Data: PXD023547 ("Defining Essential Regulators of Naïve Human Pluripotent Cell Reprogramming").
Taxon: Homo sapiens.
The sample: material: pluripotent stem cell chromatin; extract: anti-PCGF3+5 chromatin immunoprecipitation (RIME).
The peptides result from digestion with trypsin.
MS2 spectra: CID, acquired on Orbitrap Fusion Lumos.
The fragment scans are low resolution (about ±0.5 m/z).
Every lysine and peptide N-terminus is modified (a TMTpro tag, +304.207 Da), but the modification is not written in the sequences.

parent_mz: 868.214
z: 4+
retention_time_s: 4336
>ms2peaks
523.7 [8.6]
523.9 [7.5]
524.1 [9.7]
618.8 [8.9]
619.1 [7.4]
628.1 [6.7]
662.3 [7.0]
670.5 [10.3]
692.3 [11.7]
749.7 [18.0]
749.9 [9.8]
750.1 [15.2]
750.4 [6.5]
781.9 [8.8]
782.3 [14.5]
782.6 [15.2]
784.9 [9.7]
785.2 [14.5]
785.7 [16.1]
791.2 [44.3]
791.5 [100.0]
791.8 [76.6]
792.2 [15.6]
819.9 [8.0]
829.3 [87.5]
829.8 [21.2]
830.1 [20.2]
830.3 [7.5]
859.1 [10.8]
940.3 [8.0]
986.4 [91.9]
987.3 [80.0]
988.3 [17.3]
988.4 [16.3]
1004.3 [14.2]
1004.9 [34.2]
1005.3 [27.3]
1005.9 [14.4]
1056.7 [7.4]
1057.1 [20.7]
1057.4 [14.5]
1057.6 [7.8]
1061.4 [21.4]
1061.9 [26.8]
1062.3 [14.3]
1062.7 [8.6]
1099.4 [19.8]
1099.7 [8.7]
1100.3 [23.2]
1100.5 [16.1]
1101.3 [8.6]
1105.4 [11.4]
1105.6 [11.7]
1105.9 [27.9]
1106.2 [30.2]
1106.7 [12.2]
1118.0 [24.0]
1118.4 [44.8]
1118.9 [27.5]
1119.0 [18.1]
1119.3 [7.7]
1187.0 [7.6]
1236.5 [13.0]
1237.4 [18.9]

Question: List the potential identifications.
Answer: FNKEQQNAFYEILHLPNLTEEQR
How sure: 99%

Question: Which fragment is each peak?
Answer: {"b14³⁺": 791.5, "y8": 986.4, "b15³⁺": 829.3, "b11²⁺": 1004.9, "b13²⁺": 1118.0, "b12²⁺": 1061.4, "b7²⁺": 749.7, "y10 or y20²⁺": 1236.5, "y19³⁺": 781.9, "b10²⁺": 940.3, "b21³⁺": 1056.7, "y5": 662.3}

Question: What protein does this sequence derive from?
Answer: Immunoglobulin G-binding protein A (spa, P38507, Staphylococcus aureus), residues 274 to 296.